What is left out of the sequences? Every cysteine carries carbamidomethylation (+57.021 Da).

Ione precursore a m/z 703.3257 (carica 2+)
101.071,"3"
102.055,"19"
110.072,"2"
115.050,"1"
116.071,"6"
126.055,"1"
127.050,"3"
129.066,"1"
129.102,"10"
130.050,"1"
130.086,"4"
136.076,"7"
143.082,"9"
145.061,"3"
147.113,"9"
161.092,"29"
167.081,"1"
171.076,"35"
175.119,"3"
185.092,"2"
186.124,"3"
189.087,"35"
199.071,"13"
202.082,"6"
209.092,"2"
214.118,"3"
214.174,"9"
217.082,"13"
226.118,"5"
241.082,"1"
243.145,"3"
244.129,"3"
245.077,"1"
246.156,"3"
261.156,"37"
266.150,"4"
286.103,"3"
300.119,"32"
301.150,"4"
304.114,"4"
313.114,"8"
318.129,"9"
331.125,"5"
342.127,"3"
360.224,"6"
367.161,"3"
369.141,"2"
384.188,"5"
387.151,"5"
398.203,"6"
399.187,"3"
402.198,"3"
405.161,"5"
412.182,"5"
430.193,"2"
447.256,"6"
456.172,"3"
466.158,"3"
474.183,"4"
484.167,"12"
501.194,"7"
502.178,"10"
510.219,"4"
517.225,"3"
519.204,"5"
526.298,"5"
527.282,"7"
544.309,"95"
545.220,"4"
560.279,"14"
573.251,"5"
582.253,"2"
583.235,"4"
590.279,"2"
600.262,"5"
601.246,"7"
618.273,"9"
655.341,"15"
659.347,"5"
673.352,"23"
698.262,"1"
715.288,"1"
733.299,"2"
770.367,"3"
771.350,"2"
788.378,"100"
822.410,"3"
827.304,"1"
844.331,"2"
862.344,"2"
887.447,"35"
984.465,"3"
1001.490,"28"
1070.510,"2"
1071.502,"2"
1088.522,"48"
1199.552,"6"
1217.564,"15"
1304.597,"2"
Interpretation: TSESNVDEPSVNK 0.99
PTMs: none | Elemental formula: C56H92N16O26 | Theoretical neutral mass: 1404.6369 Da | Precursor mass error: -0.0 ppm | Intensity explained: 83% | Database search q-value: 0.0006 | Protein match: Nuclear pore complex protein Nup50a (NbNup50a, W6JLY0) | Neutral mass: 1404.637 Da | Residues the ladder does not order: none
Matched peaks: y7 = 788.378, y5 = 544.309, y10 = 1088.522, y2 = 261.156, b2-18 = 171.076, y8 = 887.447, b2 = 189.087, b3-18 = 300.119, a2 = 161.092, y9 = 1001.490, y6 = 673.352, E immonium = 102.055, y11 = 1217.564, y6-18 = 655.341, internal SE = 217.082, internal SE-18 = 199.071, b5-17 = 502.178, y1-18 = 129.102, b6 = 618.273, b3 = 318.129, y1 = 147.113, internal ESN-18 = 313.114, b5-18 = 501.194, y5-17 = 527.282, b6-17 = 601.246, y3 = 360.224, internal SN = 202.082, internal PSVN = 398.203, y4 = 447.256, y11-18 = 1199.552, y5-18 = 526.298, internal ESN = 331.125, b5 = 519.204, b4-18 = 387.151, b4 = 405.161, b6-18 = 600.262, internal SES = 304.114, y1-17 = 130.086, internal SNV = 301.150, y2-17 = 244.129, y7-18 = 770.367, y9-17 = 984.465, internal NV = 214.118, internal NV-28 = 186.124, internal SES-18 = 286.103, y2-18 = 243.145, internal DEP = 342.127, internal ESNV = 430.193, internal PS = 185.092, b7 = 733.299, y10-17 = 1071.502, b8 = 862.344, y12 = 1304.597, y7-17 = 771.350, b8-18 = 844.331, a6 = 590.279, y10-18 = 1070.510, internal DE = 245.077, internal PS-18 = 167.081, b7-18 = 715.288

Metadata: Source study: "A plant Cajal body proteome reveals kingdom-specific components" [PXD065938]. The sample is from Nicotiana benthamiana. Sample details: material: leaf; extract: streptavidin-enriched biotinylated proteins; treatment: biotin labelling; method: Q Exactive HF, top7; pooled peak list. Protease: trypsin. Processing: isotope clusters collapsed and converted to charge 1; other peaks left as measured.